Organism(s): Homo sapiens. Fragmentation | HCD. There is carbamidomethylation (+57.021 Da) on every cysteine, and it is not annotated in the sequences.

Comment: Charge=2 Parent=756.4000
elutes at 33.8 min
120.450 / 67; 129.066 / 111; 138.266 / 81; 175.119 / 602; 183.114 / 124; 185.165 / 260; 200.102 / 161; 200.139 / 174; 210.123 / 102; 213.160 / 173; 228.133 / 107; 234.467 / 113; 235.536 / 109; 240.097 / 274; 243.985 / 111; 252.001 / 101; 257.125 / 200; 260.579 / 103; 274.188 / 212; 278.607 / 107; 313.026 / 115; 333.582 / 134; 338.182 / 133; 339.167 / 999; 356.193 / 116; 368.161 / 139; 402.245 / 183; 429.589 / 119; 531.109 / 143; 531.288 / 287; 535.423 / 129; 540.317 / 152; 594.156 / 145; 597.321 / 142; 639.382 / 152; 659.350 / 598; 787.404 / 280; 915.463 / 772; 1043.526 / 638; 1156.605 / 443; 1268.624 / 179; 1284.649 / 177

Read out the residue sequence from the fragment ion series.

The precursor ion at m/z 756.4000 carries charge 2+, so its neutral mass is 1510.785 Da.

From a start of water plus a proton (19.018), the y ions read from the C-terminal end:
y1 175.119: +156.101 = R
y2 274.188: +99.069 = V
y3 402.245: +128.057 = Q
y4 531.288: +129.043 = E
y5 659.350: +128.062 = Q
y6 787.404: +128.054 = Q
y7 915.463: +128.059 = Q
y8 1043.526: +128.063 = Q
y9 1156.605: +113.079 = L/I
y10 1284.649: +128.044 = Q
Delta mass, final y ion to intact peptide (MH+): 227.14 = maybe A + R, or K + V, or L/I + N, or Q + V; order not shown

In the b series, reading runs from the N-terminus and begins at a proton (1.007):
b2 228.133: +227.126 = maybe A + R, or L/I + N, or Q + V; order not shown
b3 356.193: +128.060 = Q

Putting the steps together: [227.126 Da]QLQQQQEQVR. This is not a full sequence. Each L may be isoleucine.

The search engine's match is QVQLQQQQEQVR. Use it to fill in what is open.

227.126 = QV (calculated 227.127)
Total: 1510.785 Da calculated, 1510.785 Da from the precursor.

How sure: 99%
Identified fragments: 175.119 y1 | 200.139 a2 | 210.123 b2-H2O | 228.133 b2 | 257.125 internal QQ | 274.188 y2 | 338.182 b3-H2O | 339.167 b3-NH3 | 356.193 b3 | 402.245 y3 | 531.288 y4 | 659.350 y5 | 787.404 y6 | 915.463 y7 | 1043.526 y8 | 1156.605 y9 | 1284.649 y10